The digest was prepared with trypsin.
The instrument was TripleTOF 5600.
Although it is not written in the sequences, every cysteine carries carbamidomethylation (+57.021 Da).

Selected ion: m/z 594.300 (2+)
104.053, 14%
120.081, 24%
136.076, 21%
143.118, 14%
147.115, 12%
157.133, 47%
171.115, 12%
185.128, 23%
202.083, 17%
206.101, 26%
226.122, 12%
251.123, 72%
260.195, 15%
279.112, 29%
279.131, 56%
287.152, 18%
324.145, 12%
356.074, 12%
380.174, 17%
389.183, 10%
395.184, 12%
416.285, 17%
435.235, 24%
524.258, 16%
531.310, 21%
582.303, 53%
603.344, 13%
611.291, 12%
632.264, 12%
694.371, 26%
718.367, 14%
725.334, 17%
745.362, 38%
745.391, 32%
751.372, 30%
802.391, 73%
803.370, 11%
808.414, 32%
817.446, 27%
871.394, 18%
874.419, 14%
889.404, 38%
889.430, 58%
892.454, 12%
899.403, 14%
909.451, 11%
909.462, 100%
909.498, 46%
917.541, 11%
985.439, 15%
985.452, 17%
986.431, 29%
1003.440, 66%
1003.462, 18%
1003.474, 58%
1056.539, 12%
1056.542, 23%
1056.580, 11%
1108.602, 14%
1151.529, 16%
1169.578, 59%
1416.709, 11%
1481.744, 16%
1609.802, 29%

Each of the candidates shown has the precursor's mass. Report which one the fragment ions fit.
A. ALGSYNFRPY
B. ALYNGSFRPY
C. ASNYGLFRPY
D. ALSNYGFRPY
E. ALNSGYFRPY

Result: E, ALNSGYFRPY. b and y ions matched to peaks: 6 for A, 6 for B, 4 for C, 7 for D and 9 for E.

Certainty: 0.90
Explained peaks:
120.08: F immonium
136.08: Y immonium
157.13: a2
185.13: b2
279.13: y2
435.24: y3
524.26: GYFR internal
582.30: y4
745.36: y5
802.39: y6
871.39: y7-H2O
889.43: y7
892.45: b8-NH3
909.46: b8
985.45: y8-H2O
986.43: y8-NH3
1003.46: y8